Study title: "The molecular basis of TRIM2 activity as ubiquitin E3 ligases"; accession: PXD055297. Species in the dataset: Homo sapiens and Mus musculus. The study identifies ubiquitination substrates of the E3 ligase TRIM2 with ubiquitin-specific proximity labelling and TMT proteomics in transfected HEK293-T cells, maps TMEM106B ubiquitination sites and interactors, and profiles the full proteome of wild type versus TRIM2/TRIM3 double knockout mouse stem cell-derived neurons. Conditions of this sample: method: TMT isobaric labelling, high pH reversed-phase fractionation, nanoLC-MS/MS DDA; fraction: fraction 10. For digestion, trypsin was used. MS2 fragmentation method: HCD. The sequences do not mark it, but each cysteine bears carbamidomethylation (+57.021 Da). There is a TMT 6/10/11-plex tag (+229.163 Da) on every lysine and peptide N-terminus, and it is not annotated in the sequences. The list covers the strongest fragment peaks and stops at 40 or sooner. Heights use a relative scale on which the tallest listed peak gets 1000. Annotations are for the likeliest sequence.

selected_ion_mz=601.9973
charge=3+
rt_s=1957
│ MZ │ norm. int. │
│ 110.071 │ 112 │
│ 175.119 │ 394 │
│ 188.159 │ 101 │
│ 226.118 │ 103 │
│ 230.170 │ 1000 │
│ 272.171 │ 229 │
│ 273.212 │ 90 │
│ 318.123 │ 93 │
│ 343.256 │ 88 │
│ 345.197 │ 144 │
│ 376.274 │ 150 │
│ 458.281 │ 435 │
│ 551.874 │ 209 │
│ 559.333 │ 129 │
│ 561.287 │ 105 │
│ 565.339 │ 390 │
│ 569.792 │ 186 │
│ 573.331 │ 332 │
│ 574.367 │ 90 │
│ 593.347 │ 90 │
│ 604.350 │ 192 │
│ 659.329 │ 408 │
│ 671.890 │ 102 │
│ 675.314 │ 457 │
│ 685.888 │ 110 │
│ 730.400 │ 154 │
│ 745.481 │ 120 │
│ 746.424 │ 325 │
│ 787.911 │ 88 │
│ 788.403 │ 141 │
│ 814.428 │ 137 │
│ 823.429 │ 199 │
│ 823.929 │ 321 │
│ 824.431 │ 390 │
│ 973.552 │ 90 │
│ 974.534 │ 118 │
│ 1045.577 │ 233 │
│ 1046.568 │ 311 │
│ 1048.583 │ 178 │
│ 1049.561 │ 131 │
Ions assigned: 230.170 whole tag | 675.314 b5 | 659.329 y6 | 175.119 y1 | 565.339 y8^2 | 573.331 b7^2 | 730.400 y12^2 | 345.197 b1 | 788.403 b6 | 685.888 b10^2 | 226.118 int(PGA) | 318.123 y2-NH3
Matches: {"DSGADLKPGAVCR": "confident"}
Molecular formula: C70[13C]8H132N20[15N]2O24S | Monoisotopic mass: 1802.9715 Da | Precursor mass error: -0.8 ppm | Intensity explained: 43% | Cleavages seen: 6 of 12 | Organism: Mus musculus